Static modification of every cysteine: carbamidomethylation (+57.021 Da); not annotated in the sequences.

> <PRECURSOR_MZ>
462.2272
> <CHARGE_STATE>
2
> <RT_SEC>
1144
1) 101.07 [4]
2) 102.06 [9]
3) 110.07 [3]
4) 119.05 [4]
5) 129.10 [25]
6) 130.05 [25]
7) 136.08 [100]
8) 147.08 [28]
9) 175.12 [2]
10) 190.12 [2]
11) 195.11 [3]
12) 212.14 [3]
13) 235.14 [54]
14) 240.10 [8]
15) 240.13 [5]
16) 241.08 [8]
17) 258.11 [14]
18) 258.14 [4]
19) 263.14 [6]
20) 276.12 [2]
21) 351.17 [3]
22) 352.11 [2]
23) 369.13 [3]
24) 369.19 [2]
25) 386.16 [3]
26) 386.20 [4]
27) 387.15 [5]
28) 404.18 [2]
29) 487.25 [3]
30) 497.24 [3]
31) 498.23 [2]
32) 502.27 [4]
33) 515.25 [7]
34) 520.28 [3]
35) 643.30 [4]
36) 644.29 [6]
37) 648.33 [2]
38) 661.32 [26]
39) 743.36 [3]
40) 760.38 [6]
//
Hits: {"YVKEQEQ": "confident"}
Modifications: none; Formula: C40H62N10O15; Theoretical neutral mass: 922.4396 Da; Mass error: +0.3 ppm; Bond coverage: 5 of 6; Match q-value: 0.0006; Protein: MICOS complex subunit MIC10 (MICOS10, Q5TGZ0); Residues: 72-78; Protein's organism: Homo sapiens; Precursor neutral mass: 922.440 Da
What each peak is:
* 101.07 = Q immonium
* 102.06 = E immonium
* 130.05 = y1-NH3
* 136.08 = Y immonium
* 147.08 = y1
* 235.14 = a2
* 240.13 = internal KE-H2O
* 258.11 = y2-H2O
* 258.14 = internal KE
* 263.14 = b2
* 276.12 = y2
* 386.16 = y3-H2O
* 386.20 = internal KEQ
* 387.15 = y3-NH3
* 404.18 = y3
* 502.27 = b4-H2O
* 515.25 = internal KEQE
* 520.28 = b4
* 643.30 = y5-H2O
* 644.29 = y5-NH3
* 648.33 = b5
* 661.32 = y5
* 743.36 = y6-NH3
* 760.38 = y6

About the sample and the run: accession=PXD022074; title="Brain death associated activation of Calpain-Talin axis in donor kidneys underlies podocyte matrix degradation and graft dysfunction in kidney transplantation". The sample was prepared from Homo sapiens. Sample details: run type: fraction series; material: kidney cortex biopsy, pooled; fraction: gel slice 23. Enzyme: trypsin. Instrument used: Q Exactive HF.